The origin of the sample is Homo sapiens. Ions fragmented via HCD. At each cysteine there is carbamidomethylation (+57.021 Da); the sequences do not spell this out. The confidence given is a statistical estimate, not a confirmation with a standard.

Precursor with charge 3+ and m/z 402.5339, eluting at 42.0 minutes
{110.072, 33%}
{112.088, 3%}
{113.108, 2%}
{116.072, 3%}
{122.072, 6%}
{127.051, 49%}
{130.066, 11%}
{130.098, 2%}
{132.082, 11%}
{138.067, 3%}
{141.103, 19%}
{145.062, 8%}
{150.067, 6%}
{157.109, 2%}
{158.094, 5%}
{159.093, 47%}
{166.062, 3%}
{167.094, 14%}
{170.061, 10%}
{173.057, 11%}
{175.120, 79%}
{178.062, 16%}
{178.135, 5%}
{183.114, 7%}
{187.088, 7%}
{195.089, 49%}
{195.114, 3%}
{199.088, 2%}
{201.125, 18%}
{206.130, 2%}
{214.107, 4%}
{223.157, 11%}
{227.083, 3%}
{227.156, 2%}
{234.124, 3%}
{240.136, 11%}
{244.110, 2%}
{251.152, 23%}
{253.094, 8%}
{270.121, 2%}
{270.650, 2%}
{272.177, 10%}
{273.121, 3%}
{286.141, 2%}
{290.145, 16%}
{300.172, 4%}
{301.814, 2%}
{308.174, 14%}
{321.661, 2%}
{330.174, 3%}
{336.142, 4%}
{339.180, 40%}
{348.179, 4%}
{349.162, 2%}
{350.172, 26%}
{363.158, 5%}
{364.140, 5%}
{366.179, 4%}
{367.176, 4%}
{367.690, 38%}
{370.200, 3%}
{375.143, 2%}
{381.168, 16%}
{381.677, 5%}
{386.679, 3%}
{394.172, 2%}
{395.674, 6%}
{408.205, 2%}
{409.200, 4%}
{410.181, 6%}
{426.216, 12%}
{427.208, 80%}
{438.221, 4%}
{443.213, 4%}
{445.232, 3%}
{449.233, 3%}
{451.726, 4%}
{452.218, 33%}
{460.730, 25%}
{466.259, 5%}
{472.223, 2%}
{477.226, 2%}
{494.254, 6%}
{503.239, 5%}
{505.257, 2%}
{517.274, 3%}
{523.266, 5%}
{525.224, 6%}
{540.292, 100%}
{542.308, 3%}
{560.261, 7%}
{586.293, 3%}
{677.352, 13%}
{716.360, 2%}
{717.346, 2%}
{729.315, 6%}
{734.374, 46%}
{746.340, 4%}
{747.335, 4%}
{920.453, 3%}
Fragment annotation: 175.120 = y1 | 290.145 = y2 | 427.208 = y3 | 214.107 = y3++ | 540.292 = y4 | 270.650 = y4++ | 677.352 = y5 | 339.180 = y5++ | 734.374 = y6 | 367.690 = y6++ | 920.453 = y7 | 460.730 = y7++ | 517.274 = y8++ | 173.057 = b2 | 286.141 = b3 | 472.223 = b4 | 157.109 = y1-H2O | 158.094 = y1-NH3 | 273.121 = y2-NH3 | 409.200 = y3-H2O | 410.181 = y3-NH3 | 523.266 = y4-NH3 | 330.174 = y5-H2O++ | 716.360 = y6-H2O | 717.346 = y6-NH3 | 451.726 = y7-H2O++ | 452.218 = y7-NH3++ | 145.062 = a2 | 167.094 = GH-CO internal | 195.089 = GH internal | 223.157 = HL-CO internal | 244.110 = WG internal | 251.152 = HL internal | 253.094 = HD internal | 272.177 = LW-CO internal | 300.172 = LW internal | 308.174 = GHL internal | 366.179 = LHD internal | 381.168 = WGH internal | 445.232 = GHLH internal | 494.254 = LWGH internal | 503.239 = HLHD internal | 110.072 = imm. H | 112.088 = imm. R-NH3 | 159.093 = imm. W
Likeliest peptide: GDLWGHLHDR (confidence 0.99)
Share of listed intensity explained: 70%
Source protein: Huntingtin-interacting protein 1-related protein (HIP1R, O75146)
Residues: 116-125
Residues the ladder does not order: G1-D2